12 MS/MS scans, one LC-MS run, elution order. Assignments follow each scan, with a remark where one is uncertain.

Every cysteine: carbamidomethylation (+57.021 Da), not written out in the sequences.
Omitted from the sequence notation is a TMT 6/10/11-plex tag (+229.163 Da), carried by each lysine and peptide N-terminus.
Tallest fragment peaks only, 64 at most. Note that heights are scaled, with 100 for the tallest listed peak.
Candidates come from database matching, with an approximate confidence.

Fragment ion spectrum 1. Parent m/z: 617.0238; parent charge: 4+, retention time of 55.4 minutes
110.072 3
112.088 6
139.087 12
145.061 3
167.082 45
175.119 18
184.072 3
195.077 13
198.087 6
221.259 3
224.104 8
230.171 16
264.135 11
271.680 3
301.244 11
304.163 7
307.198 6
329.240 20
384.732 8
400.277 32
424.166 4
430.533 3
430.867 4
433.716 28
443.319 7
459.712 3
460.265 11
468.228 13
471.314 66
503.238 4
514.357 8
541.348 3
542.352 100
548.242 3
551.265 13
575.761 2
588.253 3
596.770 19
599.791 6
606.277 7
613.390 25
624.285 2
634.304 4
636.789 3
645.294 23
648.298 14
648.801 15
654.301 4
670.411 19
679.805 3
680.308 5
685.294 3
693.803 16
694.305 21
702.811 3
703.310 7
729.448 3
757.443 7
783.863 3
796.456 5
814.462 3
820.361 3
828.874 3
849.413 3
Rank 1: VAAAAGSGPS(+79.97)PPCS(+79.97)PGHDRER
Match probability: 0.99
Organism: Mus musculus
What each peak is:
- 110.07: H immonium
- 112.09: R-NH3 immonium
- 145.06: internal GS
- 175.12: y1+
- 230.17: cleaved tag
- 301.24: a1+
- 304.16: y2+
- 329.24: b1+
- 400.28: b2+
- 433.72: y7++
- 443.32: a3+
- 460.27: y3+
- 468.23: y8-H3PO4++
- 471.31: b3+
- 514.36: a4+
- 542.35: b4+
- 548.24: y9-H3PO4++
- 596.77: y10-H3PO4++
- 613.39: b5+
- 645.29: y11-H3PO4++
- 670.41: b6+
- 729.45: a7+
- 757.44: b7+
- 796.46: b8-H2O+
- 814.46: b8+

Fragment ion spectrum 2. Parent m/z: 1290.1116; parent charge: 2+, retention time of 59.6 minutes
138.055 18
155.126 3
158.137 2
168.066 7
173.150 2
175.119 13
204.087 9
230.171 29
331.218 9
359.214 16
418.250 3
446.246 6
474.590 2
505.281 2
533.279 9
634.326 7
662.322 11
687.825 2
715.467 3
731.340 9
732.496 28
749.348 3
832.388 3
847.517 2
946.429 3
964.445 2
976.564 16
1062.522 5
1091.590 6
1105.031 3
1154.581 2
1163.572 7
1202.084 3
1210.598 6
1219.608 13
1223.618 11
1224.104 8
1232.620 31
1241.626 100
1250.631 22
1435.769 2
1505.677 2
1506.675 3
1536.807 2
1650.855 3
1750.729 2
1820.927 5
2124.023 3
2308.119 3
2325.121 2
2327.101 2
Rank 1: ESSESTNT(+79.97)TIEDEDTKVR
Match probability: 0.50
Runners-up: ESSESTNTT(+79.97)IEDEDTKVR, 0.40
The peaks do not settle the modification site.
Organism: Mus musculus
What each peak is for the leading candidate:
- 175.12: y1+
- 230.17: cleaved tag
- 331.22: a1+
- 359.21: b1+
- 418.25: a2+
- 446.25: b2+
- 505.28: a3+
- 533.28: b3+
- 634.33: a4+
- 662.32: b4+
- 715.47: y4-NH3+
- 731.34: b5-H2O+
- 732.50: y4+
- 749.35: b5+
- 832.39: b6-H2O+
- 847.52: y5+
- 946.43: b7-H2O+
- 964.45: b7+
- 976.56: y6+
- 1091.59: y7+
- 1505.68: b12-H3PO4+
- 1506.68: b12-H3PO4+ 13C

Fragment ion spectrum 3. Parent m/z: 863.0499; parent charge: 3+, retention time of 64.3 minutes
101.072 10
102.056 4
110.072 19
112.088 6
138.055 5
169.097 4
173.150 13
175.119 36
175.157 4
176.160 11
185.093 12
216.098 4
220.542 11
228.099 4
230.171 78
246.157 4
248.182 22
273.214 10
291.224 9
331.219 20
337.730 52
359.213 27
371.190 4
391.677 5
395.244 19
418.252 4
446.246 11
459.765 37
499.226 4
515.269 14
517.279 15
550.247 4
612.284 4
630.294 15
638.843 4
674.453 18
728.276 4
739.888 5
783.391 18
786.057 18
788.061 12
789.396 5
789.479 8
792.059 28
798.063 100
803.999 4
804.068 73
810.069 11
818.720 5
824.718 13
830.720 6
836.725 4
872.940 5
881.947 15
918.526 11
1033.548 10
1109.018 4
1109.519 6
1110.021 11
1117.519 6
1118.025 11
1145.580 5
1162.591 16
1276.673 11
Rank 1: ESS(+79.97)DST(+79.97)NTTIEDEDAKAR
Match probability: 0.30
Runners-up: ESS(+79.97)DSTNT(+79.97)TIEDEDAKAR, 0.25; ESS(+79.97)DS(+79.97)TNTTIEDEDAKAR, 0.20; ESS(+79.97)DSTNTT(+79.97)IEDEDAKAR, 0.15
The peaks do not settle the modification site.
Organism: Mus musculus
What each peak is for the leading candidate:
- 102.06: E immonium
- 112.09: R-NH3 immonium
- 175.12: y1+
- 230.17: cleaved tag
- 246.16: y2+
- 331.22: a1+
- 337.73: y4++
- 359.21: b1+
- 395.24: y5++
- 418.25: a2+
- 446.25: b2+
- 459.77: y6++
- 515.27: b3-H3PO4+
- 517.28: y7++
- 630.29: b4-H3PO4+
- 674.45: y4+
- 728.28: b4+
- 789.48: y5+
- 918.53: y6+
- 1033.55: y7+
- 1162.59: y8+

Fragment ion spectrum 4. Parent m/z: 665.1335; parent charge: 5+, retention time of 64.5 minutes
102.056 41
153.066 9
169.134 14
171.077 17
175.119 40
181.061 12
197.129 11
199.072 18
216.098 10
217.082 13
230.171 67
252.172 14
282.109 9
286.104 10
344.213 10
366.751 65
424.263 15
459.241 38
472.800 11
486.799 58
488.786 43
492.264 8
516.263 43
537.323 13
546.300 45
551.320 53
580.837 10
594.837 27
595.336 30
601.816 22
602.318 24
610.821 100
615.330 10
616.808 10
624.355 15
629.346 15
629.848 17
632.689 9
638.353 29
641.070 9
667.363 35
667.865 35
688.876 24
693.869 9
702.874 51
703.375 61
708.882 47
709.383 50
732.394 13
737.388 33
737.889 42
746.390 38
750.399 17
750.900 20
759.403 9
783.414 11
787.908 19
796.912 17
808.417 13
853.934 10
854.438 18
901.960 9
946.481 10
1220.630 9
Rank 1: NDGVKESSESTNTT(+79.97)IEDEDTKVR
Match probability: 0.85
Runners-up: NDGVKESSESTNT(+79.97)TIEDEDTKVR, 0.05
The peaks do not settle the modification site.
Organism: Mus musculus
What each peak is for the leading candidate:
- 102.06: E immonium
- 175.12: y1+
- 199.07: internal ES-H2O
- 216.10: internal TN
- 217.08: internal ES
- 230.17: cleaved tag
- 344.21: b1+
- 366.75: y4++
- 424.26: y5++
- 459.24: b2+
- 486.80: b5++
- 488.79: y6++
- 516.26: b3+
- 546.30: y7++
- 551.32: b6++
- 594.84: b7++
- 595.34: b7++ 13C
- 601.82: y8-H2O++
- 602.32: y8-H2O++ 13C
- 610.82: y8++
- 615.33: b4+
- 629.35: b8-H2O++
- 629.85: b8-H2O++ 13C
- 638.35: b8++
- 667.36: y9++
- 667.87: y9++ 13C
- 693.87: b9-H2O++
- 702.87: b9++
- 703.38: b9++ 13C
- 708.88: y10-H3PO4++
- 709.38: y10-H3PO4++ 13C
- 737.39: b10-H2O++
- 737.89: b10-H2O++ 13C
- 746.39: b10++
- 759.40: y11-H3PO4++
- 787.91: b11-H2O++
- 796.91: b11++
- 853.93: b12++
- 854.44: b12++ 13C
- 1220.63: y8+

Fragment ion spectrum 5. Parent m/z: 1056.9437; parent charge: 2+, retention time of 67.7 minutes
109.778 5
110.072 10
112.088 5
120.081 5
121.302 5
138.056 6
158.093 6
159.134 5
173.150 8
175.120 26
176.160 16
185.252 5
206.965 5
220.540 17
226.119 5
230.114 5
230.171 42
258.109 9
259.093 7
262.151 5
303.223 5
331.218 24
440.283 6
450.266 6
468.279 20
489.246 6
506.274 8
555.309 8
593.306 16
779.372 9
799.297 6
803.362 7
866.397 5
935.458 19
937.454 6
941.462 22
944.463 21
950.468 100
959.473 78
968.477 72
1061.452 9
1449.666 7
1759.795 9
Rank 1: THST(+79.97)SSS(+79.97)IGSGESPFSR
Match probability: 0.15
Runners-up: THSTS(+79.97)S(+79.97)SIGSGESPFSR, 0.15; THST(+79.97)SS(+79.97)SIGSGESPFSR, 0.15; THST(+79.97)S(+79.97)SSIGSGESPFSR, 0.15; anything else, 0.40
The peaks do not settle the modification site.
What each peak is for the leading candidate:
- 110.07: H immonium
- 112.09: R-NH3 immonium
- 120.08: F immonium
- 158.09: y1-NH3+
- 175.12: y1+
- 230.17: cleaved tag
- 262.15: y2+
- 303.22: a1+
- 331.22: b1+
- 440.28: a2+
- 450.27: b2-H2O+
- 468.28: b2+
- 489.25: y4-NH3+
- 506.27: y4+
- 555.31: b3+
- 593.31: y5+
- 779.37: y7+
- 866.40: y8+

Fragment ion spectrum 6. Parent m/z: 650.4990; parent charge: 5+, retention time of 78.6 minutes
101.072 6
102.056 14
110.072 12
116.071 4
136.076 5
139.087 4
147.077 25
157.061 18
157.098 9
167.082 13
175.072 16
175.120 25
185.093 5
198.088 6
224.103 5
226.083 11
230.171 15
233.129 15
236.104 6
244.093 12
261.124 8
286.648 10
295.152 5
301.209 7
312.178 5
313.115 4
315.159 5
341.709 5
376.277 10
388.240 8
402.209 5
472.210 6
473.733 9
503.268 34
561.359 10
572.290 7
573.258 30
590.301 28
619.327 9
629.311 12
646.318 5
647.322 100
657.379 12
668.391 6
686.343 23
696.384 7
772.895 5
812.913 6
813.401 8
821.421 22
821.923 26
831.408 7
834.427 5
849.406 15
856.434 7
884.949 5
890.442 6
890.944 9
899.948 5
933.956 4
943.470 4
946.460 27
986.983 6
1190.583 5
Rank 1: ASDSGPSSSSSSSSS(+79.97)PPRTPFPYITCHR
Match probability: 0.35
Runners-up: ASDSGPSSS(+79.97)SSSSSSPPRTPFPYITCHR, 0.15; ASDSGPSS(+79.97)SSSSSSSPPRTPFPYITCHR, 0.10; ASDSGPSSSS(+79.97)SSSSSPPRTPFPYITCHR, 0.10; anything else, 0.30
The peaks do not settle the modification site.
What each peak is for the leading candidate:
- 110.07: H immonium
- 136.08: Y immonium
- 147.08: internal SS-CO
- 157.06: internal SS-H2O
- 157.10: internal PS-CO
- 167.08: internal PS-H2O
- 175.07: internal SS
- 175.12: y1+
- 185.09: internal PS
- 230.17: cleaved tag
- 233.13: internal PY-CO
- 261.12: internal PY
- 295.15: y2-NH3+
- 301.21: b1+
- 312.18: y2+
- 388.24: b2+
- 472.21: y3+
- 473.73: y7++
- 503.27: b3+
- 572.29: b4-H2O+
- 573.26: y4+
- 590.30: b4+
- 619.33: a5+
- 629.31: b5-H2O+
- 646.32: y10++
- 647.32: b5+
- 686.34: y5+
- 696.38: internal PPRTPF
- 772.90: y12++
- 812.91: y13-NH3++
- 813.40: b7-H2O+
- 821.42: y13++
- 821.92: y13++ 13C
- 831.41: b7+
- 849.41: y6+
- 946.46: y7+
- 1190.58: y9+

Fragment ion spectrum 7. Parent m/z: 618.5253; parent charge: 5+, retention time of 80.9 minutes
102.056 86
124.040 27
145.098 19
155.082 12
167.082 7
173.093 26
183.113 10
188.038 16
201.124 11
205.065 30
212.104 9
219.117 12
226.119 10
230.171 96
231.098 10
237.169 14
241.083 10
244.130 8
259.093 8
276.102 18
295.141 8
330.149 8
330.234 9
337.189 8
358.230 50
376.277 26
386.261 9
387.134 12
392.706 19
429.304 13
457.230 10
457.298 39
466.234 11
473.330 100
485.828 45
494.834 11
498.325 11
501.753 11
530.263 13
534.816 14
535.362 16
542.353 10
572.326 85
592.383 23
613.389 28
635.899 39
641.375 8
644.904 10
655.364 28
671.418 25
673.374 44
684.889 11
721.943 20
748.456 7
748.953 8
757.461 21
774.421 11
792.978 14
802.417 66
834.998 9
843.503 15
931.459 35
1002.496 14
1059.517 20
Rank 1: QVDTEEAGM(+15.99)VTAATASNVKAS(+79.97)PK
Match probability: 0.99
Organism: Mus musculus
What each peak is:
- 102.06: E immonium
- 145.10: internal TA-CO
- 155.08: internal TA-H2O
- 173.09: internal TA
- 183.11: internal VT-H2O
- 201.12: internal VT
- 205.07: internal GM(+15.99)
- 226.12: internal TAA-H2O
- 230.17: cleaved tag
- 231.10: internal TE
- 237.17: y2++
- 241.08: internal EE-H2O
- 244.13: internal TAA
- 259.09: internal EE
- 276.10: internal AGM(+15.99)
- 330.23: a1+
- 358.23: b1+
- 376.28: y1+
- 429.30: a2+
- 457.30: b2+
- 473.33: y2+
- 485.83: y5-H3PO4++
- 534.82: y5++
- 535.36: y6-H3PO4++
- 542.35: y3-H3PO4+
- 572.33: b3+
- 592.38: y7-H3PO4++
- 613.39: y4-H3PO4+
- 635.90: y8-H3PO4++
- 641.38: y7++
- 655.36: b4-H2O+
- 671.42: y9-H3PO4++
- 673.37: b4+
- 684.89: y8++
- 721.94: y10-H3PO4++
- 757.46: y11-H3PO4++
- 774.42: a5+
- 792.98: y12-H3PO4++
- 802.42: b5+
- 843.50: y13-H3PO4++
- 931.46: b6+
- 1002.50: b7+
- 1059.52: b8+

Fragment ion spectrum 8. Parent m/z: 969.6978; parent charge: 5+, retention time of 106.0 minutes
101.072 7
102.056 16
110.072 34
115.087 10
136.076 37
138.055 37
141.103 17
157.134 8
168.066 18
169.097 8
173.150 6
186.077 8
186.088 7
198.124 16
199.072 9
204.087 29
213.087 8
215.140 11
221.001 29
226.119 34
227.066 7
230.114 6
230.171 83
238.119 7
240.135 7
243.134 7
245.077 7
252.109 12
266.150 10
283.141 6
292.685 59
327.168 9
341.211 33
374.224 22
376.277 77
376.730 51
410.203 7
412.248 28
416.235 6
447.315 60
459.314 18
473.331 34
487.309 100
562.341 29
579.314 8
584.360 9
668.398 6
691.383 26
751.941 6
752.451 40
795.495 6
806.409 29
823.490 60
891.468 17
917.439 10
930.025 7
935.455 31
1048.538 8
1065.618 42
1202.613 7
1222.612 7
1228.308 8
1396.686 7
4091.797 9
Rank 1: GSLPPAALEPQTT(+79.97)VIHNPVDGIKESSDSTNTTIEDEDAK
Match probability: 0.25
Runners-up: GSLPPAALEPQT(+79.97)TVIHNPVDGIKESSDSTNTTIEDEDAK, 0.25; GSLPPAALEPQTTVIHNPVDGIKES(+79.97)SDSTNTTIEDEDAK, 0.05; GSLPPAALEPQTTVIHNPVDGIKESS(+79.97)DSTNTTIEDEDAK, 0.05; anything else, 0.40
The peaks do not settle the modification site.
What each peak is for the leading candidate:
- 101.07: Q immonium
- 102.06: E immonium
- 110.07: H immonium
- 141.10: internal PA-CO
- 169.10: internal PA
- 198.12: internal PQ-CO
- 215.14: internal TI
- 226.12: internal PQ
- 227.07: internal ED-H2O
- 230.11: internal QT
- 230.17: cleaved tag
- 240.14: internal PAA
- 243.13: internal LE
- 245.08: internal ED
- 252.11: internal HN
- 266.15: internal PPA
- 327.17: internal PQT
- 374.22: b2+
- 376.28: y1+
- 447.32: y2+
- 459.31: a3+
- 487.31: b3+
- 562.34: y3+
- 579.31: internal PPAALE
- 584.36: b4+
- 691.38: y4+
- 752.45: b6+
- 795.50: a7+
- 806.41: y5+
- 823.49: b7+
- 917.44: y6-H2O+
- 935.46: y6+
- 1048.54: y7+
- 1065.62: b9+
- 1202.61: b21++
- 1396.69: y22-NH3++

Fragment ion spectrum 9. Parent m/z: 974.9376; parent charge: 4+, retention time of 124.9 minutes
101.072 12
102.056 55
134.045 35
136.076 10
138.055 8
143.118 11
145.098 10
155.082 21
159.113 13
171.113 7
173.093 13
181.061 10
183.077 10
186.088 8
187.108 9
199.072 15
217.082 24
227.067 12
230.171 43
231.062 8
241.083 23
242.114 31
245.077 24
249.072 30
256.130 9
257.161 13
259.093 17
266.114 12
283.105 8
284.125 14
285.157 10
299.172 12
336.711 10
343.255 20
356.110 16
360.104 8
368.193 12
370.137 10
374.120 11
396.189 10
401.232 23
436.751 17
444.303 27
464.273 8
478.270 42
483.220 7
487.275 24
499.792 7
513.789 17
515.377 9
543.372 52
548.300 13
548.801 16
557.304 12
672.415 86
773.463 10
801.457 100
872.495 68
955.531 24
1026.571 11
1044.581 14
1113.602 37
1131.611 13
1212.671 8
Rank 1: LTVEEATASVS(+79.97)EGGGLQGISM(+15.99)KDSDEEDEEDD
Match probability: 0.25
Runners-up: LTVEEATASVSEGGGLQGISM(+15.99)KDS(+79.97)DEEDEEDD, 0.25; LTVEEATASVSEGGGLQGIS(+79.97)M(+15.99)KDSDEEDEEDD, 0.25; LTVEEATAS(+79.97)VSEGGGLQGISM(+15.99)KDSDEEDEEDD, 0.10
The peaks do not settle the modification site.
Organism: Mus musculus
What each peak is for the leading candidate:
- 101.07: Q immonium
- 102.06: E immonium
- 134.05: y1+
- 143.12: internal GL-CO
- 145.10: internal AT-CO
- 155.08: internal AT-H2O
- 159.11: internal SV-CO
- 171.11: internal GL
- 173.09: internal AT
- 186.09: internal QG
- 187.11: internal SV
- 217.08: internal DE-CO
- 227.07: internal DE-H2O
- 230.17: cleaved tag
- 231.06: y2-H2O+
- 241.08: internal EE-H2O
- 245.08: internal DE
- 249.07: y2+
- 259.09: internal EE
- 285.16: internal GGGL
- 299.17: internal GLQ
- 343.26: b1+
- 356.11: internal DEE-H2O
- 360.10: y3-H2O+
- 374.12: internal DEE
- 444.30: b2+
- 515.38: a3+
- 543.37: b3+
- 672.42: b4+
- 773.46: a5+
- 801.46: b5+
- 872.50: b6+
- 955.53: b7-H2O+
- 1026.57: b8-H2O+
- 1044.58: b8+
- 1113.60: b9-H2O+
- 1131.61: b9+
- 1212.67: b10-H2O+

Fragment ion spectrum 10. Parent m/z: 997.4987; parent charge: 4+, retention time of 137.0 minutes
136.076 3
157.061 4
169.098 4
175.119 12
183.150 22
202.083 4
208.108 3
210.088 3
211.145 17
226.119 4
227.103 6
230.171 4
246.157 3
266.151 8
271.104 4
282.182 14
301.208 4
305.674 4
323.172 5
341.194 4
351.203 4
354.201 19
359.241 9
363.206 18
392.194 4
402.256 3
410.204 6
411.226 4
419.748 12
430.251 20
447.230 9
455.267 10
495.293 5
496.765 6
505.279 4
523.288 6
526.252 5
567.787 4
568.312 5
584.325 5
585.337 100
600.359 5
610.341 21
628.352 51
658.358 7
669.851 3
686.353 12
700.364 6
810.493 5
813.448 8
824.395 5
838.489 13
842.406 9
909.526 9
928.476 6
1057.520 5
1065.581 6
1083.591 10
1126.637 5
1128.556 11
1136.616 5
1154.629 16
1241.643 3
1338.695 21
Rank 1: AEPTPLASSAPPAGSLYSS(+79.97)PVNSSAPLAEDIDPELAR
Match probability: 0.45
Runners-up: AEPTPLASSAPPAGSLYSSPVNSS(+79.97)APLAEDIDPELAR, 0.15; AEPTPLASSAPPAGSLYSSPVNS(+79.97)SAPLAEDIDPELAR, 0.10; AEPTPLASSAPPAGSLYS(+79.97)SPVNSSAPLAEDIDPELAR, 0.10; anything else, 0.20
The peaks do not settle the modification site.
What each peak is for the leading candidate:
- 136.08: Y immonium
- 169.10: internal AP
- 175.12: y1+
- 183.15: internal PL-CO
- 202.08: internal NS
- 211.15: internal PL
- 226.12: internal PAG
- 227.10: internal EP
- 230.17: cleaved tag
- 246.16: y2+
- 266.15: internal APP
- 282.18: internal PLA
- 301.21: b1+
- 323.17: internal PPAG
- 359.24: y3+
- 402.26: a2+
- 410.20: internal PPAGS
- 411.23: internal PLAE
- 430.25: b2+
- 523.29: internal PPAGSL
- 526.25: internal PLAED
- 568.31: y5-NH3+
- 585.34: y5+
- 600.36: a4+
- 610.34: b4-H2O+
- 628.35: b4+
- 669.85: y12++
- 700.36: y6+
- 810.49: a6+
- 813.45: y7+
- 838.49: b6+
- 909.53: b7+
- 928.48: y8+
- 1057.52: y9+
- 1065.58: b9-H2O+
- 1083.59: b9+
- 1126.64: a10+
- 1128.56: y10+
- 1136.62: b10-H2O+
- 1154.63: b10+
- 1241.64: y11+
- 1338.70: y12+

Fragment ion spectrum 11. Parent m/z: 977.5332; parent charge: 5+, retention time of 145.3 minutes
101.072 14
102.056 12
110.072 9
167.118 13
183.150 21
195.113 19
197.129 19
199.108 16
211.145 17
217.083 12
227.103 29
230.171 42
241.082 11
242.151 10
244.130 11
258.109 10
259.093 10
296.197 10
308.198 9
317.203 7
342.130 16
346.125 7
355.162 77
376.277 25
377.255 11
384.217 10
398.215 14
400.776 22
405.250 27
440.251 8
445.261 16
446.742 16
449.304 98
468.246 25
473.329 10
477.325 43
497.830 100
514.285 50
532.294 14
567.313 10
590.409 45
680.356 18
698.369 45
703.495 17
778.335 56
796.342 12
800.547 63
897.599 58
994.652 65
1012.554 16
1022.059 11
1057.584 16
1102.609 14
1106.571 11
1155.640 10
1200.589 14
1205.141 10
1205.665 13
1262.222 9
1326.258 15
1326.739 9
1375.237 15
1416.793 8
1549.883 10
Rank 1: SQS(+79.97)PSPPPLPEDLEKAPVVLQPEQIVSEEETPPPLLTK
Match probability: 0.65
Runners-up: SQSPS(+79.97)PPPLPEDLEKAPVVLQPEQIVSEEETPPPLLTK, 0.25
The peaks do not settle the modification site.
Organism: Mus musculus
What each peak is for the leading candidate:
- 101.07: Q immonium
- 102.06: E immonium
- 167.12: internal PP-CO
- 183.15: internal PL-CO
- 195.11: internal PP
- 197.13: internal PV
- 199.11: internal TP
- 211.15: internal PL
- 217.08: internal SE
- 227.10: internal PE
- 230.17: cleaved tag
- 241.08: internal EE-H2O
- 242.15: internal LQ
- 258.11: internal EQ
- 259.09: internal EE
- 296.20: internal PVV
- 308.20: internal PPL
- 317.20: b1+
- 342.13: internal PED
- 346.13: internal SEE
- 355.16: internal QPE
- 376.28: y1+
- 400.78: y5++
- 405.25: internal PPPL
- 445.26: b2+
- 449.30: y6++
- 468.25: internal LQPE
- 477.33: y2+
- 497.83: y7++
- 514.29: b3-H3PO4+
- 567.31: internal PEQIV
- 590.41: y3+
- 698.37: b5-H3PO4+
- 703.50: y4+
- 778.34: b5-H2O+
- 796.34: b5+
- 800.55: y5+
- 897.60: y6+
- 994.65: y7+
- 1022.06: b15-H3PO4++
- 1057.58: b16-H3PO4++
- 1102.61: b9-H3PO4+
- 1106.57: b16++
- 1155.64: b18-H3PO4++
- 1200.59: b9+

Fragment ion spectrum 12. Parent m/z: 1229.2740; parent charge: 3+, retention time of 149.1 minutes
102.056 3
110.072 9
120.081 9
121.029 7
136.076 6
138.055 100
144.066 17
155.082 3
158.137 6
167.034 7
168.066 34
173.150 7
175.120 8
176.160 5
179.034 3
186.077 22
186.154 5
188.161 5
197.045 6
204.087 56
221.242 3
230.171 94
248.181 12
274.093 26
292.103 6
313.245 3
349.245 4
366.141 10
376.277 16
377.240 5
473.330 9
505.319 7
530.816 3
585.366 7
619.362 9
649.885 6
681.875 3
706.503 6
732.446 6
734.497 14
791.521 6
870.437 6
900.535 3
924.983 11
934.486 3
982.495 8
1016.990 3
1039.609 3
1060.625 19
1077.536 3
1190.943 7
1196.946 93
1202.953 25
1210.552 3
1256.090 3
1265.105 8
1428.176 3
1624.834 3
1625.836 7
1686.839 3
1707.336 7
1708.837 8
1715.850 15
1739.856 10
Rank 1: FKGPGDTSNFDDYEEEEIRVS(+79.97)INEK
Match probability: 0.99
Organism: Mus musculus
What each peak is:
- 102.06: E immonium
- 120.08: F immonium
- 136.08: Y immonium
- 230.17: cleaved tag
- 349.25: a1+
- 376.28: y1+
- 377.24: b1+
- 505.32: y2+
- 530.82: b6++
- 585.37: y8-H3PO4++
- 619.36: y3+
- 649.89: y9-H3PO4++
- 681.88: b9++
- 706.50: a2+
- 732.45: y4+
- 734.50: b2+
- 791.52: b3+
- 870.44: b12++
- 900.54: y6-H3PO4+
- 924.98: y13-H3PO4++
- 982.50: y14-H3PO4++
- 1060.63: b6+
- 1210.55: y17-H2O++
- 1624.83: b11+
- 1625.84: b11+ 13C
- 1739.86: b12+

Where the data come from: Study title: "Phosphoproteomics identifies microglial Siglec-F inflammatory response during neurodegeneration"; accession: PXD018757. Sample species: Mus musculus. Phosphoproteomics of mouse models of neurodegeneration (CK-p25, 5XFAD, Tau P301S) in hippocampus and cortex, compared with wild-type or control mice. TMT-multiplexed peptides were enriched for phosphotyrosine, MAPK/CDK substrate motifs or global phosphopeptides. The enzyme used for digestion was trypsin. Acquired with HCD fragmentation.